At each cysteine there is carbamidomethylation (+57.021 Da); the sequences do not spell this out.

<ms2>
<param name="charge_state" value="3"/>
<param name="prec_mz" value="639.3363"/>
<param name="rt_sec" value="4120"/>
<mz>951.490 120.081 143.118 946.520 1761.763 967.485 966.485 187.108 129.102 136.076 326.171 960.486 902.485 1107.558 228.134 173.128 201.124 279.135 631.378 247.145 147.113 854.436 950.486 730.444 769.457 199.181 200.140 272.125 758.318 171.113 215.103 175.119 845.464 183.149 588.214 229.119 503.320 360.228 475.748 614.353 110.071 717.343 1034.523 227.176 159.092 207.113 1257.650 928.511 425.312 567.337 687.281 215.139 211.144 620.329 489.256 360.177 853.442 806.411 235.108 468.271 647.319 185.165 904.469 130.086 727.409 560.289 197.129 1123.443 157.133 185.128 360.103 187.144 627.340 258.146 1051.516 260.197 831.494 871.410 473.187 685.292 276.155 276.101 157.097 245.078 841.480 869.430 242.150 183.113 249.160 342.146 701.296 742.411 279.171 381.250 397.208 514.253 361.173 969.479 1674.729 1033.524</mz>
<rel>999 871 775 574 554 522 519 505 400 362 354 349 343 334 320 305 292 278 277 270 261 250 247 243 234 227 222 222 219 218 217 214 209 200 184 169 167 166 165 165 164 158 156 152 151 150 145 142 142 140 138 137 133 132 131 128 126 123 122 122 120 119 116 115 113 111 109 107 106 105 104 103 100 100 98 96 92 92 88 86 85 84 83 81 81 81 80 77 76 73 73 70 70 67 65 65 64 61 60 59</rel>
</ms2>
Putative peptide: AVDEDLDLVDTVQSGLVK
Confidence: 99%
Modified residues: none
Monoisotopic mass: 1914.9786 Da
Matched intensity: 20%
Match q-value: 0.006
Order not shown by the fragments: A1-V2, D3-D7, S14-V17
Interpreted peaks: y_1-H2O 129.102, y_1-NH3 130.086, a_2 143.118, y_1 147.113, b_2 171.113, a_3 258.146, y_5 503.320, y_6-NH3 614.353, y_6 631.378, y_7 730.444, y_14-H2O^2 742.411, b_7 758.318, y_8 831.494, b_8 871.410, y_9-H2O 928.511, y_9 946.520

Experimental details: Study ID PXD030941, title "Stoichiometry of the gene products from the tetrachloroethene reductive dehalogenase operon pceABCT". Enzymatic digestion was performed using trypsin. The spectra were recorded on Orbitrap Exploris 480.